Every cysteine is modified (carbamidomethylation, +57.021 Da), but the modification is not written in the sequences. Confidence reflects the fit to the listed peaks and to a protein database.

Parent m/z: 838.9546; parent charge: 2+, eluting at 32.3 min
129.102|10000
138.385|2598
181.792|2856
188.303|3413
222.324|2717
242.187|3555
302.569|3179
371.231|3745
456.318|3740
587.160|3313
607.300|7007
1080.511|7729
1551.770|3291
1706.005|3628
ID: LKELIEESKPDFTK (fairly confident)
Intensity explained: 53% | Bond coverage: 4 of 13 | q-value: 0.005 | Organism: Aspergillus brasiliensis | Precursor neutral mass: 1675.895 Da | Residues the ladder does not order: L1-K2, E6-K9, P10-K14
Peaks accounted for: 129.10 y1-H2O, 242.19 b2, 371.23 b3, 607.30 y5, 1080.51 y9

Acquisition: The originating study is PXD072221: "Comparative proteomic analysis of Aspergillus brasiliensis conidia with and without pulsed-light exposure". Taxonomy: Aspergillus brasiliensis CBS 101740. Sample details: strain: CBS 101740; material: conidia; treatment: untreated control; dose: 0 J/cm2. The protease used was trypsin. The peptides were measured on Q Exactive HF.